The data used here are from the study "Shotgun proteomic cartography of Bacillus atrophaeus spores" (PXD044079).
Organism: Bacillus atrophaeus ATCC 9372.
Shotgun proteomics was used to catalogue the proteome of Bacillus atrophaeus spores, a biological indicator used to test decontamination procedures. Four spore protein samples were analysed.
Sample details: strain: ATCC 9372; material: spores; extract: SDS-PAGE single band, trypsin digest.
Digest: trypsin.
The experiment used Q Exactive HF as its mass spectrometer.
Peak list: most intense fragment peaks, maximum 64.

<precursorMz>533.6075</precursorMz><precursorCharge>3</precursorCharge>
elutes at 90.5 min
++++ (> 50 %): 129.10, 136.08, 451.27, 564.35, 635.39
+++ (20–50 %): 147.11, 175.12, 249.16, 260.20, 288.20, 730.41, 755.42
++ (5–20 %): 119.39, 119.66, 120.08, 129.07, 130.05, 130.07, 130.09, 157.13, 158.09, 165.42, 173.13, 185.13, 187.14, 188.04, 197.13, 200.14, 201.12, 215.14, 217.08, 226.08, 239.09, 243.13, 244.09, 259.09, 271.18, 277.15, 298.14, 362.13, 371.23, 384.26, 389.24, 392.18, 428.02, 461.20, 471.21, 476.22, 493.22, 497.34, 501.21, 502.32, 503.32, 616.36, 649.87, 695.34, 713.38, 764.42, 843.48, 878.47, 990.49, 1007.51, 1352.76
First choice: IYDTVENEAIYIR
Assignment confidence: near certain, 99%
Modifications: none
Formula: C72H111N17O24
Precursor mass error: +1.2 ppm
Backbone bonds with an ion: 11 of 12
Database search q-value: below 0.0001
Neutral mass: 1597.801 Da
Order taken from the database: I1-Y2
Matched peaks:
y3	451.27
y4	564.35
y5	635.39
Imm-Y	136.08
y1	175.12
a2	249.16
y2	288.20
AI-CO internal	157.13
EN internal	244.09
TV internal	201.12
y6	764.42
y2-NH3	271.18
b2	277.15
y7	878.47
b4	493.22
y8	1007.51
EN-H2O internal	226.08
AI internal	185.13
b3	392.18
TV-CO internal	173.13
y8-NH3	990.49
DT internal	217.08
y1-NH3	158.09